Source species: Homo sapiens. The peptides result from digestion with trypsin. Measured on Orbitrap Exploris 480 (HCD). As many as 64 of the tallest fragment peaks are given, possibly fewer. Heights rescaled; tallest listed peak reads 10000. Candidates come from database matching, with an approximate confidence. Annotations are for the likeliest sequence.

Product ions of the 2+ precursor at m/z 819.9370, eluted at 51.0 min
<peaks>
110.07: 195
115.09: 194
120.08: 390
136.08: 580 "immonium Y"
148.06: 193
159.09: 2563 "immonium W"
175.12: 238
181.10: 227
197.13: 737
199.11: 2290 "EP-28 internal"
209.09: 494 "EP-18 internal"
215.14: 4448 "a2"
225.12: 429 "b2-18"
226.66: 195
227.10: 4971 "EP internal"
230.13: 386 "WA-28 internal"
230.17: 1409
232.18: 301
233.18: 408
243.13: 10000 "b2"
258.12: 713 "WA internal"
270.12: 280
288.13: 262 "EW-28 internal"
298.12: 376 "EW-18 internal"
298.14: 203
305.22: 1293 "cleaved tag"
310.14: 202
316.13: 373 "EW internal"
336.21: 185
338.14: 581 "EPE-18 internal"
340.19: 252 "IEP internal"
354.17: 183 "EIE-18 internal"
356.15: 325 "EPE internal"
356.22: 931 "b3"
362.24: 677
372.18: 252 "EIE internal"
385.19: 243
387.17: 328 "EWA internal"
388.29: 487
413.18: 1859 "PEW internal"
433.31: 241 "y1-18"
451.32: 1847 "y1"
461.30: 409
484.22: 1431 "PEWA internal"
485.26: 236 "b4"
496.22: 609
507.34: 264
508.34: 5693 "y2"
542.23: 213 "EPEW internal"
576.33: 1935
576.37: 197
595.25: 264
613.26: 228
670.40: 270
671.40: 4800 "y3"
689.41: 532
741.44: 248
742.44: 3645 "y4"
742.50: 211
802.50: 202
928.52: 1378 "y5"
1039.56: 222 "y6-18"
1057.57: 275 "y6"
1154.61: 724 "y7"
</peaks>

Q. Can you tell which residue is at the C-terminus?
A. Lysine, symbol K.

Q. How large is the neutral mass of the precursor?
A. By the relation M = (m/z − 1.00728) × 2, M is 1637.859 Da.

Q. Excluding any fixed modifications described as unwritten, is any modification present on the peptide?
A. Yes. On the peptide: a TMTpro tag on K11.

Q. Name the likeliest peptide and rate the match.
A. {"LEIEPEWAYGK[TMTpro]": "firm"}

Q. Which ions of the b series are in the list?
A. b2, b3 and b4.

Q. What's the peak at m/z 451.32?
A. Ion: y1. m/z: 451.32. Corresponds to the last residue (K), charge 1+.

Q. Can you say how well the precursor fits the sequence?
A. The calculated m/z comes out at 819.9386, for an error of -1.9 ppm.